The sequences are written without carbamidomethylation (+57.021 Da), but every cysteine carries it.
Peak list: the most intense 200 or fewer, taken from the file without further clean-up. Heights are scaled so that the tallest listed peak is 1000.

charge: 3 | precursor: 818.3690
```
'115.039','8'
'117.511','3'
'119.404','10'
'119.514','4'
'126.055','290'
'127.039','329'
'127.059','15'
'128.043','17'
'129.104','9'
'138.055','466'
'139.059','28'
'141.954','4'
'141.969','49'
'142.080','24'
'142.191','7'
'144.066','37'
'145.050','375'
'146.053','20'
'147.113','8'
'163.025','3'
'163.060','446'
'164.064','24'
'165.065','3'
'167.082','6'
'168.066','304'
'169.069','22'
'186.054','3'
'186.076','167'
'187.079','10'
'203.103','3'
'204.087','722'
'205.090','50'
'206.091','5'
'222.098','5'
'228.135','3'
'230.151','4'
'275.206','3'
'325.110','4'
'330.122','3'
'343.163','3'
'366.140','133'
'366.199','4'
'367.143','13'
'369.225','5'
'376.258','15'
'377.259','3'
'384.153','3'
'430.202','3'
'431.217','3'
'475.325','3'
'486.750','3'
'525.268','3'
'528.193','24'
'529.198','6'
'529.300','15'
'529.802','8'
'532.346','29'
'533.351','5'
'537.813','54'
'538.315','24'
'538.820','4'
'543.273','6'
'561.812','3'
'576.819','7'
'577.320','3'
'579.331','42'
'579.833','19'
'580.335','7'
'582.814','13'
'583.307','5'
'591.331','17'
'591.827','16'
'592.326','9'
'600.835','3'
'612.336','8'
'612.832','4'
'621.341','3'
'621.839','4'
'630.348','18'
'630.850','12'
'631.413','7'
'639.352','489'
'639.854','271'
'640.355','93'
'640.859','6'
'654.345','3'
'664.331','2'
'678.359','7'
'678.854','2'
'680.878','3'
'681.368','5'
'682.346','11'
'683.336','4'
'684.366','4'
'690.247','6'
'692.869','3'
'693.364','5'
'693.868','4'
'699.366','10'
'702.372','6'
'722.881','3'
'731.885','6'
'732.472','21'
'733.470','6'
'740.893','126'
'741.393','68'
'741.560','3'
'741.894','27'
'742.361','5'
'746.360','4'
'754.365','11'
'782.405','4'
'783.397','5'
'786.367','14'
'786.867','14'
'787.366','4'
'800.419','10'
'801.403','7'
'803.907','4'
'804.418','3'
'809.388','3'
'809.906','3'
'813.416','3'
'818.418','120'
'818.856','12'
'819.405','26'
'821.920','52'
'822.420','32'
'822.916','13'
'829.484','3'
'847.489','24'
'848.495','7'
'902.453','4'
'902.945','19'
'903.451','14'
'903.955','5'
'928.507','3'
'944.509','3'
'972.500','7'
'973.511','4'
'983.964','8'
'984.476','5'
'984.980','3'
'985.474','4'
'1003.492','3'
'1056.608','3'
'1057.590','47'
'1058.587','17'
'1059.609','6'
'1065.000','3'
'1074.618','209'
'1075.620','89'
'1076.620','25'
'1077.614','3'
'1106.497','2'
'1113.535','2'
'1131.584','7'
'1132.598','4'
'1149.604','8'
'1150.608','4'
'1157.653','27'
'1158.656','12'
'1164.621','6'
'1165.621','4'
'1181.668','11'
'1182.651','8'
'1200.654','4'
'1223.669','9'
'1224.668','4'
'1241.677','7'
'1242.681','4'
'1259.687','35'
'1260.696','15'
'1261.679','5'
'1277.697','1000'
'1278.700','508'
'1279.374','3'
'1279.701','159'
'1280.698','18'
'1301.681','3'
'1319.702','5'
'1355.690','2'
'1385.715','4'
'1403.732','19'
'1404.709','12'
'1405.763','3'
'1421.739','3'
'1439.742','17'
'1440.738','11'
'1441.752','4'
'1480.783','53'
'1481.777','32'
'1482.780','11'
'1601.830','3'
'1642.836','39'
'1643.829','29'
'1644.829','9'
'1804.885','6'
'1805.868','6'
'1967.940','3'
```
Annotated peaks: 376.26: y3 +TKK, 532.35: y5 +GV, 732.47: y7 +TV, 847.49: y8 +D, 800.42: b8, 129.10: y1-H2O, 682.35: b7-NH3, 138.06: ox HexNAc fragment, 144.07: ox HexNAc fragment, 168.07: ox HexNAc-2H2O, 186.08: ox HexNAc-H2O, 204.09: ox HexNAc, 366.14: ox HexHexNAc, 528.19: ox Hex2HexNAc, 537.81: Y0²⁺, 639.35: Y1²⁺, 740.89: Y2²⁺, 821.92: Y3²⁺, 902.95: Y4²⁺, 1074.62: Y0, 1277.70: Y1, 1480.78: Y2, 1642.84: Y3, 230.15: internal TK, 139.06: ox HexNAc fragment+i, 169.07: ox HexNAc-2H2O+i, 187.08: ox HexNAc-H2O+i, 205.09: ox HexNAc+i, 367.14: ox HexHexNAc+i, 377.26: y3+i, 529.20: ox Hex2HexNAc+i, 533.35: y5+i, 538.32: Y0²⁺+i, 538.82: Y0²⁺+2i, 639.85: Y1²⁺+i, 640.36: Y1²⁺+2i, 640.86: Y1²⁺+3i, 733.47: y7+i, 741.39: Y2²⁺+i, 741.89: Y2²⁺+2i, 822.42: Y3²⁺+i, 822.92: Y3²⁺+2i, 848.50: y8+i, 903.45: Y4²⁺+i, 903.96: Y4²⁺+2i, 1075.62: Y0+i, 1076.62: Y0+2i, 1077.61: Y0+3i, 1278.70: Y1+i, 1279.70: Y1+2i, 1280.70: Y1+3i, 1481.78: Y2+i, 1482.78: Y2+2i, 1643.83: Y3+i, 1644.83: Y3+2i
Potential peptides:
1. LN(+1378.48)DTVGVTKK (confidence 0.90)
Mods: an N-glycan of composition HexNAc2Hex6 on N2; Molecular formula: C98H169N15O56; Calculated mass: 2452.0838 Da; Precursor mass error: +0.6 ppm; Protein: Laminin subunit alpha-3 (LAMA3, Q16787); Location: 2750-2759; Organism: Homo sapiens; Neutral mass: 2452.085 Da; Residues the ladder does not order: L1-N2, T4-V5, G6-V7

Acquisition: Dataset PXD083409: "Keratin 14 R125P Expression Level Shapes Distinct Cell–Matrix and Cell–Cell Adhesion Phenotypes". Species of origin: Homo sapiens. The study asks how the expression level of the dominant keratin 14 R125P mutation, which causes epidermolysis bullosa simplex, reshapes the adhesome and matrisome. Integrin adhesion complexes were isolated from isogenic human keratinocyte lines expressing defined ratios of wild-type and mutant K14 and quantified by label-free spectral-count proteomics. Conditions of this sample: material: integrin adhesion complexes from keratinocytes; time: 72 h culture; extract: DTBP-crosslinked integrin adhesion complex isolation, in-gel trypsin digestion. Digestion protease: trypsin. Note that the instrument was Q Exactive HF.